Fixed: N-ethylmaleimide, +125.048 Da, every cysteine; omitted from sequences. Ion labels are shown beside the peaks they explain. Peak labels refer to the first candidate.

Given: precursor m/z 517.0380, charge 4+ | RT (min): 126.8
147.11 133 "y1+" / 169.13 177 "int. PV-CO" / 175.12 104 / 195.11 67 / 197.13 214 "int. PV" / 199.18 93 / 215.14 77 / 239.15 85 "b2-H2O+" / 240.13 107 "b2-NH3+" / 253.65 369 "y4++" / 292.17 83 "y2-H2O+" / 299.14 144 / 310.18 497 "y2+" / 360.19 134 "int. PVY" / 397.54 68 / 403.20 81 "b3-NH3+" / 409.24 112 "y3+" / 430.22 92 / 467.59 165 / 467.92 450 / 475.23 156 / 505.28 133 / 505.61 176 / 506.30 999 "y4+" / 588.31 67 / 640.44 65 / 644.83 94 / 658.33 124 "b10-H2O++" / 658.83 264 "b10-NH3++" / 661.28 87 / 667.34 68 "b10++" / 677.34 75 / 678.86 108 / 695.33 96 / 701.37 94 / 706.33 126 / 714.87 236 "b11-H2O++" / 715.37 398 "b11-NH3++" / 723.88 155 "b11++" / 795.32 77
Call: QKYYWGHKEILIPVYK
Est. probability: 0.90
Modifications: none
Chemical formula: C102H149N23O23
Calculated monoisotopic mass: 2064.1197 Da
Error: +1.6 ppm
Backbone bonds with an ion: 6 of 15
Observed mass: 2064.123 Da

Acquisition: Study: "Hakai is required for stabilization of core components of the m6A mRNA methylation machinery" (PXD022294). Sample species: Drosophila melanogaster. Proteins were cut into peptides with trypsin. MS/MS on Q Exactive Plus, fragmentation by HCD.